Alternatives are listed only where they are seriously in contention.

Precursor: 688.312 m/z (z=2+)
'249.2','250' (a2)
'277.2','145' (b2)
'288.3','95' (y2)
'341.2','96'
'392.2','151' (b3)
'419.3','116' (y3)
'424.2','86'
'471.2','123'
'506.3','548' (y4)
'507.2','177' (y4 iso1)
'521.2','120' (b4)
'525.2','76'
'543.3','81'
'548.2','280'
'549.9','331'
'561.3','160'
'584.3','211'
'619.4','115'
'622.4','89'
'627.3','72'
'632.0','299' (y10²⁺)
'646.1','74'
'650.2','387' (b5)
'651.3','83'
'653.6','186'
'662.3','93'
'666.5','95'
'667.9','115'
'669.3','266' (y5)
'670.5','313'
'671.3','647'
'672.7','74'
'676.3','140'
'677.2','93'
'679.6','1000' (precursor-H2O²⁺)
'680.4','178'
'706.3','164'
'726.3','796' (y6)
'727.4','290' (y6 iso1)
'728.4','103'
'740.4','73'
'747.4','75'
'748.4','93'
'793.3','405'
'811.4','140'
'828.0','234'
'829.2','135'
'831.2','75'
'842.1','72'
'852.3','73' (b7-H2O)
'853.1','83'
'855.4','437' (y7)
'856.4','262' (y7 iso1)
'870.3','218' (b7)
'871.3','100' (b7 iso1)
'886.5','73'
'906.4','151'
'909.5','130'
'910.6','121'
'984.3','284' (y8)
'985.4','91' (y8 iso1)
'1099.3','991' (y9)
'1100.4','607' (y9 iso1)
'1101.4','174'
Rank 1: LYDEEGYSMLR (0.99)
PTMs: none; Molecular formula: C60H90N14O21S; Observed mass: 1374.609 Da; Residues the ladder does not order: L10-R11

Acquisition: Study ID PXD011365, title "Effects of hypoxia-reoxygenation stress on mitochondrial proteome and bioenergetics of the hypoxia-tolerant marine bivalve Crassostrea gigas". Biological source: Magallana gigas. Recorded for this sample: material: gill mitochondria; extract: phosphoprotein-enriched mitochondrial proteins. The peptides result from digestion with trypsin. Fragment masses are of low resolution, good to about 0.5 m/z.